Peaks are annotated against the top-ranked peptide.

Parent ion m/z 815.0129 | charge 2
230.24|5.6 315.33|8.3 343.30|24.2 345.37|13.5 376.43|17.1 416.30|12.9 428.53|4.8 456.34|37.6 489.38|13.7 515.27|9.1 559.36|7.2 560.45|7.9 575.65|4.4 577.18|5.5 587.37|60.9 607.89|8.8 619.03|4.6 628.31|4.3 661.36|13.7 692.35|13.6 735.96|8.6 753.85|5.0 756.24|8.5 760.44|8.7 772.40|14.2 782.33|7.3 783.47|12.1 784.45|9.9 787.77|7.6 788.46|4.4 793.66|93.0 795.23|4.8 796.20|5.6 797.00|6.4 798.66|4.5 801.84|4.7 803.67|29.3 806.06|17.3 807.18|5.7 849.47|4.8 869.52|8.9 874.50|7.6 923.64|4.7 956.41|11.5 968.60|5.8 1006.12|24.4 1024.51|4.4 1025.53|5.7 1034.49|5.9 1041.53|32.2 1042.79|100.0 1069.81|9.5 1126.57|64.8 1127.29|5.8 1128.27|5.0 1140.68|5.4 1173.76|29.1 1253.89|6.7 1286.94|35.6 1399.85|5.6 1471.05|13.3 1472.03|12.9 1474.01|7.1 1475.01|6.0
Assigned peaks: a1 = 315.33 | b1 = 343.30 | y1 = 376.43 | a2 = 428.53 | b2 = 456.34 | y2 = 489.38 | a3 = 559.36 | y3 = 560.45 | b3 = 587.37 | y4 = 661.36 | y5 = 760.44 | parent-H2O++ = 806.06 | b6 = 869.52 | y6 = 874.50 | b7 = 968.60 | y8-NH3 = 1025.53 | y8 = 1042.79 | b8 = 1069.81 | b9 = 1140.68 | y9 = 1173.76 | b10 = 1253.89 | y10 = 1286.94
Suggested sequence: (+229.16)-IIMPANVTALK(+229.16)
Reliability: 99%
Mods: a TMT 6/10/11-plex tag on the N-terminus and a TMT 6/10/11-plex tag on K11 | Elemental formula: C69[13C]8H135N15[15N]2O18S | Error: +0.7 ppm | Share of listed intensity explained: 45% | Backbone bonds with an ion: 9 of 10 | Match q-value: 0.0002 | Precursor neutral mass: 1628.011 Da

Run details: This one is from Paratrimastix pyriformis. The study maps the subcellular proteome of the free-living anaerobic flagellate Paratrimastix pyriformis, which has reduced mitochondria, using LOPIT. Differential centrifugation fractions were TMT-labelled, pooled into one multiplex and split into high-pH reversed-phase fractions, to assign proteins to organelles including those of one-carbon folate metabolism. Experimental condition: material: cells; tmt channels: differential centrifugation subcellular fractions (LOPIT). Proteins were digested with trypsin. Fragmentation was carried out by CID, with Orbitrap Fusion as the instrument. Fragments were measured at unit resolution, so match them within 0.5 m/z.